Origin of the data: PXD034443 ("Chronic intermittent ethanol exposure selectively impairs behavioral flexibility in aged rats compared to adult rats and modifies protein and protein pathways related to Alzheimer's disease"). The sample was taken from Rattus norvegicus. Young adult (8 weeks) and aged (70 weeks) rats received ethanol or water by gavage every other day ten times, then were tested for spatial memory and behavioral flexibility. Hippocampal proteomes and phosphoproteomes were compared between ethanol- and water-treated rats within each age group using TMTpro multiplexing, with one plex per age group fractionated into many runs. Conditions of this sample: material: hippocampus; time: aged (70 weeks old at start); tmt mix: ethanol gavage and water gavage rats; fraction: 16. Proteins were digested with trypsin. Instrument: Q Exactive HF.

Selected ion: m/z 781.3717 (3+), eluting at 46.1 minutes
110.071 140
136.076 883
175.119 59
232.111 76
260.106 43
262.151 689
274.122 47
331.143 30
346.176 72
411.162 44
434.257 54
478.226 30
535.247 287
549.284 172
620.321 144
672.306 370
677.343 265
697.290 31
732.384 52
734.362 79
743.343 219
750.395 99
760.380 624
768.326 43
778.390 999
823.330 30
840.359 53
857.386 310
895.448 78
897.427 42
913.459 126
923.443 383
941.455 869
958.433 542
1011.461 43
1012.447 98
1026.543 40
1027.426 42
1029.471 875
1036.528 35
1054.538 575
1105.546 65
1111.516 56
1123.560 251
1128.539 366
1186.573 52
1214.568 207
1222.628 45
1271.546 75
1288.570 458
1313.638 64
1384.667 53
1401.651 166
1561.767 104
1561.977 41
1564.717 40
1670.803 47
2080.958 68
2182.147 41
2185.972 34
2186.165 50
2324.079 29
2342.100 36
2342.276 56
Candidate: [+304.2071]-EDAGTYLC[+57.0215]VATNAHGTDSR (confident, 99%)
Mods: a TMTpro tag on the N-terminus and carbamidomethylation on C8 | Formula: C90[13C]7H153N27[15N]2O36S | Calculated mass: 2341.0929 Da | Explained intensity: 90% | Cleavages seen: 17 of 18 | Source protein: Intercellular adhesion molecule 5 (Icam5, D4A435) | Stretches of unproven order: T16-D17
Peak labels: 175.119 = y_1 +R, 262.151 = y_2 +S, 478.226 = y_4 +TD, 535.247 = y_5 +G, 672.306 = y_6 +H, 743.343 = y_7 +A, 857.386 = y_8 +N, 958.433 = y_9 +T, 1029.471 = y_10 +A, 1128.539 = y_11 +V, 1288.570 = y_12 +C[+57.0215], 1401.651 = y_13 +L, 1564.717 = y_14 +Y, 434.257 = b_1 +[+304.2071]-E, 549.284 = b_2 +D, 620.321 = b_3 +A, 677.343 = b_4 +G, 778.390 = b_5 +T, 941.455 = b_6 +Y, 1054.538 = b_7 +L, 1214.568 = b_8 +C[+57.0215], 1313.638 = b_9 +V, 1384.667 = b_10 +A, 1670.803 = b_13 +TNA, 2080.958 = b_17, 840.359 = y_8-NH3, 1011.461 = y_10-H2O, 1012.447 = y_10-NH3, 1111.516 = y_11-NH3, 1271.546 = y_12-NH3, 760.380 = b_5-H2O, 923.443 = b_6-H2O, 1036.528 = b_7-H2O, 750.395 = a_5, 913.459 = a_6, 1026.543 = a_7, 1186.573 = a_8, 2342.100 = precursor, 232.111 = int(C[+57.0215]V-CO), 260.106 = int(C[+57.0215]V), 274.122 = int(LC[+57.0215]), 331.143 = int(C[+57.0215]VA), 411.162 = int(HGTD), 110.071 = Imm-H, 136.076 = Imm-Y